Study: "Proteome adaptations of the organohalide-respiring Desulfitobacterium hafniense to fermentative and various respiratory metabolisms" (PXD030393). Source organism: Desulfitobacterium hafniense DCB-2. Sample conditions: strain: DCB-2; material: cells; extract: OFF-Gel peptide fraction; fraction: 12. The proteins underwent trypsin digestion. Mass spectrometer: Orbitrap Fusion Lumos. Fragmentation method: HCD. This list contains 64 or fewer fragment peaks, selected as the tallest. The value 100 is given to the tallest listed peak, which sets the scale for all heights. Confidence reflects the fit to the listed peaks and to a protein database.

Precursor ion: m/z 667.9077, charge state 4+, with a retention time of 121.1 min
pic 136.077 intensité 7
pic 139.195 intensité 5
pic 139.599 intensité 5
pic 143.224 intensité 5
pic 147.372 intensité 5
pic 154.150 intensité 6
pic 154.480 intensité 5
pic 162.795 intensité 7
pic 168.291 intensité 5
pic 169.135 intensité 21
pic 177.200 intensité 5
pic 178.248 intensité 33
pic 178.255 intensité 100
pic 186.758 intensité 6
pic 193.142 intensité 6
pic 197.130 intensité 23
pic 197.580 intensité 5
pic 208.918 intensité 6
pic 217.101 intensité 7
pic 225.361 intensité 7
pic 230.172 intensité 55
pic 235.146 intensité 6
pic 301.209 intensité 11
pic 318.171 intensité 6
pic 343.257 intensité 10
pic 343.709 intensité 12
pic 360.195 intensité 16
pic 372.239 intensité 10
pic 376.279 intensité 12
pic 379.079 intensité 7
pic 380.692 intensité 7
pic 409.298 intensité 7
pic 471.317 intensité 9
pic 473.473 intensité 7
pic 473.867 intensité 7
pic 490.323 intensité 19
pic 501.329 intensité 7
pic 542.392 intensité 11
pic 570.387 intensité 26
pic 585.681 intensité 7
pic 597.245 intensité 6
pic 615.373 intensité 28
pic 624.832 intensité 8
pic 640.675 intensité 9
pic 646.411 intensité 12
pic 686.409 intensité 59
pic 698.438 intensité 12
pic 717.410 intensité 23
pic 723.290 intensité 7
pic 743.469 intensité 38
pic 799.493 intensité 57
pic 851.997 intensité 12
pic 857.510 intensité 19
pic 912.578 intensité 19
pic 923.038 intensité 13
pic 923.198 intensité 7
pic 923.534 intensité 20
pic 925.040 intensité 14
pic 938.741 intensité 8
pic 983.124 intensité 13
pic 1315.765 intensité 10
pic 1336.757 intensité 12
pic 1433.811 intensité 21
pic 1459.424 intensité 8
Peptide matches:
1) (+229.16)-SAINALIISGAIPVYVNPGVNK(+229.16), secure
Modified residues: a TMT 6/10/11-plex tag on the N-terminus and a TMT 6/10/11-plex tag on K22 | Calculated mass: 2667.5729 Da | Explained intensity: 38% | Cleavages seen: 11 of 21 | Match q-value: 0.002 | From protein: Orn/Lys/Arg decarboxylase major region (Dhaf_0181, B8FZG6) | Precursor neutral mass: 2667.602 Da | Stretches of unproven order: S1-I3, I8-I12, P13-V16, G19-V20
Annotated peaks:
  686.409 b5
  799.493 b6
  230.172 tag ion
  743.469 y5
  615.373 b4
  912.578 b7
  857.510 y6
  490.323 y2
  360.195 internal PVY
  646.411 y4
  376.279 y1
  372.239 y5 2+
  1315.765 y10
  501.329 b3
  136.077 imm. Y